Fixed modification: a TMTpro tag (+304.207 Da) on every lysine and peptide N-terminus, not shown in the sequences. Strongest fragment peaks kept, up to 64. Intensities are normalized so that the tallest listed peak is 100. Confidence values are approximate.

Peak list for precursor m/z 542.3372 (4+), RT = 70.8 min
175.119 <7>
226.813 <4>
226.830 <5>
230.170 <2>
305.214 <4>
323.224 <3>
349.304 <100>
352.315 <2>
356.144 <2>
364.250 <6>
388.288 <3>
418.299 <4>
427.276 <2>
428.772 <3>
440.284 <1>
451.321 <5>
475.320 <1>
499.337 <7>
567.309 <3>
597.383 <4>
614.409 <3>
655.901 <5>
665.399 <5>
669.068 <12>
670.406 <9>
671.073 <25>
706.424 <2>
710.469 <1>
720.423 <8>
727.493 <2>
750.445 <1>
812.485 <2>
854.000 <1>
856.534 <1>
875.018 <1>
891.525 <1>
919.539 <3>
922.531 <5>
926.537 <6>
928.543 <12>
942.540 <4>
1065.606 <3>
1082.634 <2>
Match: LFKSPEEIAVLRR (confidence 0.99)
Modifications: only the fixed ones | Molecular formula: C87[13C]14H170N22[15N]4O25 | Precursor mass error: +0.7 ppm | Cleavages seen: 8 of 12 | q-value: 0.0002
Labelled peaks: y1 = 175.12 | cleaved tag = 305.21 | int PEE = 356.14 | y6++ = 364.25 | b1 = 418.30 | y3-NH3 = 427.28 | y7++ = 428.77 | b3++ = 499.34 | y5-NH3 = 597.38 | y5 = 614.41 | b6++ = 655.90 | y6-NH3 = 710.47 | b7++ = 720.42 | y6 = 727.49 | b9++ = 812.49 | y7 = 856.53 | y12++ = 875.02 | y9-NH3 = 1065.61 | y9 = 1082.63

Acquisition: Digestion of the proteins employed trypsin. Analysis was carried out on Orbitrap Fusion Lumos.